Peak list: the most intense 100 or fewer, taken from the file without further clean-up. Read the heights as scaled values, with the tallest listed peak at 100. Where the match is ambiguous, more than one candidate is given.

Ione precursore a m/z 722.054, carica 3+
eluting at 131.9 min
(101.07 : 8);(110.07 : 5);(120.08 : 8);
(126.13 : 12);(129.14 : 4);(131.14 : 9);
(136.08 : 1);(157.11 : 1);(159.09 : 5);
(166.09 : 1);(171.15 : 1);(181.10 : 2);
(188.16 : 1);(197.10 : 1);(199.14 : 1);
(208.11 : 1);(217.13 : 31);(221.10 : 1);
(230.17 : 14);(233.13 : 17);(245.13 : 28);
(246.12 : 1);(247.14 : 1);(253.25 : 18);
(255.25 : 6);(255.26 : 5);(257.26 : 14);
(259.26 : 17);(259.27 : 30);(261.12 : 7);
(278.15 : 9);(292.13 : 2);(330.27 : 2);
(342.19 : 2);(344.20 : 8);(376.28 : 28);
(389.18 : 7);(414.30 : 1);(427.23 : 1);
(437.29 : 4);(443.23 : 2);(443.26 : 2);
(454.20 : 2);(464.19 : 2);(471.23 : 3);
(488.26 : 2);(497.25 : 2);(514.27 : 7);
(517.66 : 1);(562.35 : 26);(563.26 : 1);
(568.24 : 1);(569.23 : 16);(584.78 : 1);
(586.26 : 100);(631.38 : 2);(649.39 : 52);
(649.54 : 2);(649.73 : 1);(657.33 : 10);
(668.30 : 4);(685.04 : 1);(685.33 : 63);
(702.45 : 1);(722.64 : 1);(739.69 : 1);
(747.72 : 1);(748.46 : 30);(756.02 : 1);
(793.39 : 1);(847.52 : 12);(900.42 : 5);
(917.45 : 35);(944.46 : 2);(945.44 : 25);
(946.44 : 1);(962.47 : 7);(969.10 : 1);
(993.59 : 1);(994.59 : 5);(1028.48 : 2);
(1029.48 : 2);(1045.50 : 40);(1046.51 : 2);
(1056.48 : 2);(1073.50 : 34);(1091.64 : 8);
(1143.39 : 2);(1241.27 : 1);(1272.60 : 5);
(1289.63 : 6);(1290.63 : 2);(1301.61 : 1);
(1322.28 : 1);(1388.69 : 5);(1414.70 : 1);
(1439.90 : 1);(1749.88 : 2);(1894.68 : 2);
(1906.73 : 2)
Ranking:
- RGQEDVPYQPFVVSWK(tmt) - 99%
Calculated mass: 2163.1316 Da
Bonds covered: 12 of 15
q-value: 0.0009
Organism: Mytilus galloprovincialis
Residues the ladder does not order: R1-Q3, P7-Y8
Peaks accounted for: 101.07 Imm-Q, 120.08 Imm-F, 126.13 tag reporter, 129.14 tag reporter, 131.14 tag reporter, 136.08 Imm-Y, 159.09 Imm-W, 171.15 VV-CO internal, 197.10 b2-NH3, 199.14 VV internal, 217.13 PF-CO internal, 230.17 whole tag, 233.13 PY-CO internal, 245.13 PF internal, 247.14 FV internal, 261.12 PY internal, 292.13 YQ internal, 342.19 b3, 344.20 PFV internal, 376.28 y1, 389.18 PYQ internal, 443.23 a4, 443.26 PFVV internal, 454.20 b4-NH3, 471.23 b4, 562.35 y2, 568.24 b5-H2O, 569.23 b5-NH3, 586.26 b5, 631.38 y3-H2O, 649.39 y3, 657.33 a6, 668.30 b6-NH3, 685.33 b6, 748.46 y4, 793.39 b14-NH3 2+, 847.52 y5, 917.45 a8, 945.44 b8, 946.44 b8 iso1, 994.59 y6, 1045.50 a9, 1046.51 a9 iso1, 1056.48 b9-NH3, 1073.50 b9, 1091.64 y7

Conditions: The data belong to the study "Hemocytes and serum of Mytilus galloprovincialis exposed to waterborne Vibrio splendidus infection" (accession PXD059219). Origin (species): Mytilus galloprovincialis. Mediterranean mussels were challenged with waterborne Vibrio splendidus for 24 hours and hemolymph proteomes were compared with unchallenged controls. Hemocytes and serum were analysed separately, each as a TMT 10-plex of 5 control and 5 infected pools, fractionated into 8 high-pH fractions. Hemolymph pools centrifuged into hemocytes and serum; urea/thiourea/CHAPS lysis, acetone precipitation, TCEP/IAA, trypsin digestion; TMT-10plex labelling (5 control, 5 infected), high-pH reversed-phase fractionation into 8 fractions; nanoLC-MS/MS on LTQ-Orbitrap Elite. Proteins were cut into peptides with trypsin. Note that the instrument was LTQ Orbitrap Elite.